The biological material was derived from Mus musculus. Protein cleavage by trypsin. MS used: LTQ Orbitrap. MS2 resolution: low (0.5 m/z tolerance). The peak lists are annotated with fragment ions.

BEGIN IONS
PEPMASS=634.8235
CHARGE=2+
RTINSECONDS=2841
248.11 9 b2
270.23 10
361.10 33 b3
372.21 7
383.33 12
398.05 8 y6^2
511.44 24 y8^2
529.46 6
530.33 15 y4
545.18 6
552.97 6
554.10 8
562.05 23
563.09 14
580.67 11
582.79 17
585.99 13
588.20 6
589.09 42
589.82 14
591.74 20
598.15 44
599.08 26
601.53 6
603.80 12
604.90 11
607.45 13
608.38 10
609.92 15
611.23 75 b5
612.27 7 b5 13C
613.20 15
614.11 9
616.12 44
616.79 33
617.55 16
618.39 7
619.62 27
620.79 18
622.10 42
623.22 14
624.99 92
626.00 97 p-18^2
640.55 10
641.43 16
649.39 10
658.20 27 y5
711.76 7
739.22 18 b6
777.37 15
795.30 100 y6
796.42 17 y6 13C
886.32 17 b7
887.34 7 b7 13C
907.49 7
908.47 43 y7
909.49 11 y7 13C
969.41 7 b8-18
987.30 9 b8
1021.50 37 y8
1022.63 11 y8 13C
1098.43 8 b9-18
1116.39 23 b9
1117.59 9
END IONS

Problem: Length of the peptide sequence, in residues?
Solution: The peptide has 10 residues.

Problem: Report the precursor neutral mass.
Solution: Take the m/z, subtract 1.00728, multiply what remains by 2, and you get 1267.632 Da.

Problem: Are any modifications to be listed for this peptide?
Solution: Yes. Modification entry: carbamidomethylation on C2 and a heavy SILAC label on K10.

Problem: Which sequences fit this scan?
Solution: SC(cam)LLHQFTEK(+6) - 99%

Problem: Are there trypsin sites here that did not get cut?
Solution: Missed sites: 0.

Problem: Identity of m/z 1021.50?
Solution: Peak m/z 1021.50 -> y8: the last 8 residues (LLHQFTEK), charge 1+.